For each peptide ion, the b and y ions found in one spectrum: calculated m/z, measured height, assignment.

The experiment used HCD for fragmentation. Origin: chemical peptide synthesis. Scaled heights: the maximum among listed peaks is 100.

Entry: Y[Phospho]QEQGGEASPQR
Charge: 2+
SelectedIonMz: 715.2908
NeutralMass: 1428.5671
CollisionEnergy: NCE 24
mz: [175.119, 303.178, 372.096, 400.230, 487.262, 501.138, 529.747, 558.299, 593.776, 629.197, 686.218, 687.342, 743.240, 744.363, 801.385, 872.282, 929.444, 943.319, 1030.351, 1058.486, 1255.463]
intensity: [11, 3, 90, 100, 61, 26, 7, 37, 7, 24, 12, 12, 6, 23, 86, 14, 46, 19, 25, 59, 4]
label: ["y1+", "y2+", "b2+", "y3+", "y4+", "b3+", "y10++", "y5+", "y11++", "b4+", "b5+", "y6+", "b6+", "y7+", "y8+", "b7+", "y9+", "b8+", "b9+", "y10+", "b11+"]

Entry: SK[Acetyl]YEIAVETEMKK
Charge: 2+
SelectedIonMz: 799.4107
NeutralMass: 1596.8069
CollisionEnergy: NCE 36
mz: [147.113, 258.145, 275.208, 383.194, 406.248, 421.208, 535.291, 550.251, 636.339, 765.381, 864.450, 935.487, 1048.571, 1177.613, 1340.677]
intensity: [6, 100, 13, 4, 14, 31, 4, 12, 24, 15, 18, 39, 20, 23, 30]
label: ["y1+", "b2+", "y2+", "y6++", "y3+", "b3+", "y4+", "b4+", "y5+", "y6+", "y7+", "y8+", "y9+", "y10+", "y11+"]

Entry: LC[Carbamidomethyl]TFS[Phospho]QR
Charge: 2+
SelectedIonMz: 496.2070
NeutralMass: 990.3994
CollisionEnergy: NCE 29
mz: [175.119, 274.122, 303.178, 375.170, 439.665, 470.176, 617.244, 718.292, 878.323]
intensity: [39, 100, 34, 12, 23, 25, 13, 66, 21]
label: ["y1+", "b2+", "y2+", "b3+", "y6++", "y3+", "y4+", "y5+", "y6+"]

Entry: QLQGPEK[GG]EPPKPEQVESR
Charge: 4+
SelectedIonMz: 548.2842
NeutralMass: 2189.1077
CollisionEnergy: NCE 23
mz: [242.150, 262.151, 370.208, 389.544, 391.194, 422.712, 448.235, 490.262, 512.757, 513.271, 535.285, 583.812, 588.636, 607.643, 648.333, 650.329, 653.325, 688.024, 769.402, 844.416, 910.961, 1024.506]
intensity: [3, 3, 1, 16, 4, 2, 2, 5, 5, 11, 11, 100, 6, 29, 13, 11, 4, 4, 2, 4, 1, 1]
label: ["b2+", "y2+", "b3+", "y10+++", "y3+", "y7++", "b7++", "y4+", "b8++", "y12+++", "y9++", "y10++", "y14+++", "y15+++", "y11++", "y16+++", "b6+", "y17+++", "y12++", "y7+", "y15++", "b8+"]

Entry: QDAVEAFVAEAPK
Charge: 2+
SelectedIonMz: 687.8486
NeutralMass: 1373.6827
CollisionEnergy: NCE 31
mz: [147.113, 244.093, 244.166, 315.130, 315.203, 414.198, 444.245, 515.282, 543.241, 614.351, 761.419, 832.456, 961.499, 1060.567, 1131.604]
intensity: [7, 100, 19, 94, 14, 12, 7, 16, 4, 12, 21, 26, 73, 31, 34]
label: ["y1+", "b2+", "y2+", "b3+", "y3+", "b4+", "y4+", "y5+", "b5+", "y6+", "y7+", "y8+", "y9+", "y10+", "y11+"]

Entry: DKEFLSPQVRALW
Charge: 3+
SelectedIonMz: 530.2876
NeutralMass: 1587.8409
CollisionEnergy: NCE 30
mz: [187.090, 205.097, 244.129, 317.166, 318.181, 360.682, 373.172, 409.208, 435.253, 478.769, 520.240, 545.319, 600.822, 633.324, 636.341, 644.388, 692.883, 720.356, 772.446, 817.409, 869.499, 945.468, 956.531]
intensity: [2, 53, 9, 1, 5, 7, 11, 2, 100, 5, 18, 16, 4, 26, 11, 44, 18, 20, 28, 2, 47, 3, 5]
label: ["b3++", "y1+", "b2+", "b5++", "y2+", "b6++", "b3+", "b7++", "y7++", "y8++", "b4+", "y4+", "b10++", "b5+", "b11++", "y5+", "b12++", "b6+", "y6+", "b7+", "y7+", "b8+", "y8+"]

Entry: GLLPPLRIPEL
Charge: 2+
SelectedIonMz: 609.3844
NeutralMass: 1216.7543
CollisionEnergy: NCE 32
mz: [132.102, 171.113, 284.197, 358.197, 419.263, 467.790, 627.382, 740.466, 747.488, 837.519, 860.572, 934.572, 1047.656]
intensity: [2, 8, 5, 4, 13, 100, 2, 3, 2, 31, 2, 60, 2]
label: ["y1+", "b2+", "b3+", "y3+", "y7++", "y8++", "y5+", "y6+", "b7+", "y7+", "b8+", "y8+", "y9+"]

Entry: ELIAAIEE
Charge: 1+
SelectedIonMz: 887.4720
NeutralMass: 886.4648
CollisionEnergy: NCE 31
mz: [243.134, 277.103, 356.218, 390.187, 427.255, 498.292, 611.376]
intensity: [73, 21, 49, 9, 55, 100, 8]
label: ["b2+", "y2+", "b3+", "y3+", "b4+", "b5+", "b6+"]

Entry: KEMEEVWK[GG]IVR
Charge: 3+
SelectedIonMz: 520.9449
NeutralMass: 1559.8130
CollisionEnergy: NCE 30
mz: [175.119, 258.145, 274.187, 315.208, 324.139, 387.271, 389.185, 408.248, 457.782, 466.713, 518.228, 587.782, 629.409, 647.271, 652.345, 716.866, 746.339, 815.489, 914.557, 932.418, 1043.600, 1172.642, 1174.556]
intensity: [29, 3, 36, 16, 1, 87, 5, 54, 8, 3, 12, 9, 100, 49, 3, 2, 69, 66, 6, 16, 2, 3, 3]
label: ["y1+", "b2+", "y2+", "y4++", "b5++", "y3+", "b3+", "y5++", "y6++", "b7++", "b4+", "b8++", "y4+", "b5+", "y9++", "y10++", "b6+", "y5+", "y6+", "b7+", "y7+", "y8+", "b8+"]

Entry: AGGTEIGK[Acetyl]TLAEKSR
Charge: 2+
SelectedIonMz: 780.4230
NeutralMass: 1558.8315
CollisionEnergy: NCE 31
mz: [175.119, 262.151, 287.135, 390.246, 416.178, 516.296, 519.289, 529.262, 572.838, 590.326, 637.359, 687.883, 703.410, 716.394, 744.904, 804.457, 974.563, 1031.584, 1144.668, 1273.711]
intensity: [4, 6, 3, 9, 13, 6, 11, 3, 13, 14, 8, 4, 14, 10, 3, 29, 14, 100, 29, 14]
label: ["y1+", "y2+", "b4+", "y3+", "b5+", "y9++", "y4+", "b6+", "y10++", "y5+", "y11++", "y12++", "y6+", "y13++", "y14++", "y7+", "y8+", "y9+", "y10+", "y11+"]

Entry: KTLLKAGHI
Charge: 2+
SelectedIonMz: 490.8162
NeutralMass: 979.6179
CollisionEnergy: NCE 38
mz: [132.102, 230.150, 269.161, 319.703, 326.182, 328.229, 343.234, 397.219, 425.269, 426.769, 456.318, 525.314, 638.398, 751.482, 849.531, 852.530]
intensity: [20, 17, 60, 10, 47, 7, 7, 67, 37, 20, 17, 100, 97, 87, 10, 93]
label: ["y1+", "b2+", "y2+", "y6++", "y3+", "b6++", "b3+", "y4+", "b8++", "y8++", "b4+", "y5+", "y6+", "y7+", "b8+", "y8+"]

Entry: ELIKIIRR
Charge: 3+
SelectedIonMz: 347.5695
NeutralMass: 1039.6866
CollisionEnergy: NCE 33
mz: [175.119, 279.198, 343.245, 399.787, 444.304, 456.329, 557.388, 685.483]
intensity: [100, 12, 72, 47, 8, 9, 11, 4]
label: ["y1+", "y4++", "y5++", "y6++", "y3+", "y7++", "y4+", "y5+"]

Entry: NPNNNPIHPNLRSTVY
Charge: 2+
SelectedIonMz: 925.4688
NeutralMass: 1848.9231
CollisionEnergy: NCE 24
mz: [212.103, 326.146, 440.189, 554.232, 625.330, 648.857, 651.284, 691.358, 705.878, 734.874, 738.414, 762.900, 764.369, 785.398, 819.921, 834.932, 852.457, 868.447, 901.427, 949.510, 1086.569, 1199.653, 1225.607, 1296.706, 1410.749, 1524.792]
intensity: [5, 4, 10, 21, 5, 4, 2, 6, 2, 3, 3, 10, 15, 9, 28, 32, 3, 28, 57, 100, 28, 2, 1, 23, 3, 3]
label: ["b2+", "b3+", "b4+", "b5+", "y5+", "y11++", "b6+", "b12++", "y12++", "b13++", "y6+", "y13++", "b7+", "b14++", "y14++", "b15++", "y7+", "y15++", "b8+", "y8+", "y9+", "y10+", "b11+", "y11+", "y12+", "y13+"]

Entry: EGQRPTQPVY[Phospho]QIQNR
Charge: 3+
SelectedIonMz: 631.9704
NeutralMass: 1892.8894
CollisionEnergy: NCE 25
mz: [175.119, 289.162, 399.199, 417.220, 447.725, 451.200, 471.231, 497.259, 530.305, 549.261, 613.290, 618.774, 658.363, 669.331, 682.803, 712.340, 739.345, 790.391, 797.390, 882.931, 901.393, 993.511, 1000.461, 1097.514]
intensity: [1, 4, 7, 12, 6, 1, 3, 6, 8, 100, 1, 4, 12, 3, 3, 2, 1, 3, 38, 2, 29, 2, 4, 18]
label: ["y1+", "y2+", "b7++", "y3+", "b8++", "y6++", "b4+", "b9++", "y4+", "y8++", "y9++", "b10++", "y5+", "b6+", "b11++", "y11++", "b12++", "y12++", "b7+", "y14++", "y6+", "b9+", "y7+", "y8+"]